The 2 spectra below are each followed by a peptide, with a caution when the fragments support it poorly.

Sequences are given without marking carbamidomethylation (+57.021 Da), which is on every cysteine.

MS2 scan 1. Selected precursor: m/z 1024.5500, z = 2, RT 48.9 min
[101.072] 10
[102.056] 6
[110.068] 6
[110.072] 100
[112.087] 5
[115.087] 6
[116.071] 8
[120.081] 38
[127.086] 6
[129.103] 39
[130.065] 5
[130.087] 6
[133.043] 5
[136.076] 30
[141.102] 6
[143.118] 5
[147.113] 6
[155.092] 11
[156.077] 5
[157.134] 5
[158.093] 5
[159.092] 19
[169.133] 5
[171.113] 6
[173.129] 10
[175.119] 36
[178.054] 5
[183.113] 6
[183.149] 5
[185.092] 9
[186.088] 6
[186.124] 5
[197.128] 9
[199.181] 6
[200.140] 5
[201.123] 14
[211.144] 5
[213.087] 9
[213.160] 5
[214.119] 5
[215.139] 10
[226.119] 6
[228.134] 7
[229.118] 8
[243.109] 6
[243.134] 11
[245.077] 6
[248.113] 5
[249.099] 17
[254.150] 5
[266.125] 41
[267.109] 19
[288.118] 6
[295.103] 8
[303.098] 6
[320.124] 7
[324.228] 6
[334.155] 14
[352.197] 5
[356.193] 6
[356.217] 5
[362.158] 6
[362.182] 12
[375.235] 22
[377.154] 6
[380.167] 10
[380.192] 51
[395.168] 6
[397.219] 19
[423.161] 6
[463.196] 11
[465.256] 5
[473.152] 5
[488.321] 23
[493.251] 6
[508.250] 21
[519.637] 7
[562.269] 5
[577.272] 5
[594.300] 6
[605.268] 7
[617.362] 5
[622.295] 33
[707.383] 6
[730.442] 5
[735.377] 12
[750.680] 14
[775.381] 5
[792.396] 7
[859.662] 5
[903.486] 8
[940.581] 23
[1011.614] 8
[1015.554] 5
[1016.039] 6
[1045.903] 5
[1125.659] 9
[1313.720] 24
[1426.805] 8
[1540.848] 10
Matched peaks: immonium Q (101.072) | immonium E (102.056) | immonium H (110.072) | immonium R-NH3 (112.087) | internal LG-CO (143.118) | y1-NH3 (158.093) | internal LG (171.113) | internal IS-CO (173.129) | y1 (175.119) | internal IS-H2O (183.113) | internal PL-CO (183.149) | internal NA (186.088) | internal NL-CO (200.140) | internal IS (201.123) | internal PL (211.144) | a2 (215.139) | internal NL (228.134) | internal QN (243.109) | b2 (243.134) | internal EH-H2O (249.099) | internal HQ (266.125) | internal EH (267.109) | internal PLL (324.228) | a3 (352.197) | internal QNL (356.193) | internal LLE (356.217) | b3-H2O (362.182) | y3 (375.235) | internal EHQ-H2O (377.154) | internal HQN (380.167) | b3 (380.192) | internal EHQ (395.168) | y4 (488.321) | internal HQNL (493.251) | b4 (508.250) | a5 (594.300) | b5-NH3 (605.268) | y5 (617.362) | b5 (622.295) | a6 (707.383) | y6 (730.442) | b6 (735.377) | b7 (792.396) | y16++ (903.486) | y8 (940.581) | y9 (1011.614) | precursor-H2O++ (1015.554) | precursor-NH3++ (1016.039) | y10 (1125.659) | y12 (1313.720) | y13 (1426.805) | y14 (1540.848)
Putative IDs:
- IEHQNLGMNAPLLEISLR | fair

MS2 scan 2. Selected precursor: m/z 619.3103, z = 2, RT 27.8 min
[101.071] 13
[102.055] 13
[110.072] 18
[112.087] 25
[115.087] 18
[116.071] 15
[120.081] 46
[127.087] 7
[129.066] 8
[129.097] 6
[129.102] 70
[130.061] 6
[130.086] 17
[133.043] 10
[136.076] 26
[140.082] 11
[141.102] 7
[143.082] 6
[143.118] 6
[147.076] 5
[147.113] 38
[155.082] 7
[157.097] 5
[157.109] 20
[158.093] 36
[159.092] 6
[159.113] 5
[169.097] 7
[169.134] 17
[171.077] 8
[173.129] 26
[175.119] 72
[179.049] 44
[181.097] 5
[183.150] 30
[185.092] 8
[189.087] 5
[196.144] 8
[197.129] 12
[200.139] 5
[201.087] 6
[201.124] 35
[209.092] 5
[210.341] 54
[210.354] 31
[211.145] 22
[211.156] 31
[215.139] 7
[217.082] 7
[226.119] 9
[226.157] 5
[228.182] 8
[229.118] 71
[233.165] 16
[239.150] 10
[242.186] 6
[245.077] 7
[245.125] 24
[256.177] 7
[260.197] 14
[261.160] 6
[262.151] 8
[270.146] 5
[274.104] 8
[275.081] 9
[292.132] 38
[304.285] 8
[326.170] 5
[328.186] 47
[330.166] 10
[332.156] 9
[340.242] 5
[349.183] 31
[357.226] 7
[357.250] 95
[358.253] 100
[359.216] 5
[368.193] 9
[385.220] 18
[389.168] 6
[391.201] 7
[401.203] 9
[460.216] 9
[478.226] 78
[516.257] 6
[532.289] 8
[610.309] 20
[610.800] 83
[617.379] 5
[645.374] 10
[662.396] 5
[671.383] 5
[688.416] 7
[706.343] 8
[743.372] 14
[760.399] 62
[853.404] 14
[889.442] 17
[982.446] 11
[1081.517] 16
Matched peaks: immonium E (102.055) | immonium R-NH3 (112.087) | immonium F (120.081) | y1-H2O (157.109) | y1-NH3 (158.093) | y1 (175.119) | a2 (228.182) | b2-NH3 (239.150) | y2-NH3 (245.125) | b2 (256.177) | y2 (262.151) | y3-NH3 (332.156) | y3 (349.183) | a3 (357.226) | b3-NH3 (368.193) | b3 (385.220) | y4-H2O (460.216) | y4 (478.226) | b4 (532.289) | precursor-H2O++ (610.309) | precursor-NH3++ (610.800) | a5 (617.379) | b5 (645.374) | y6 (706.343) | b6-NH3 (743.372) | b6 (760.399) | y7 (853.404) | b7 (889.442) | y8 (982.446) | y9 (1081.517)
Putative IDs:
- RVEFLDESSR | tentative
- RVEFIDESSR | tentative
I/L variants: identical fragment masses.

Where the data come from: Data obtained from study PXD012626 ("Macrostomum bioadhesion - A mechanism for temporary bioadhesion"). Derived from Macrostomum lignano. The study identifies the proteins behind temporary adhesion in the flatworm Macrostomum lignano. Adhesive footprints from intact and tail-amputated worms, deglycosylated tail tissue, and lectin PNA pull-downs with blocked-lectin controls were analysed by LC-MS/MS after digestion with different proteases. Protease: trypsin. Instrument used: Q Exactive. Fragmentation used: HCD.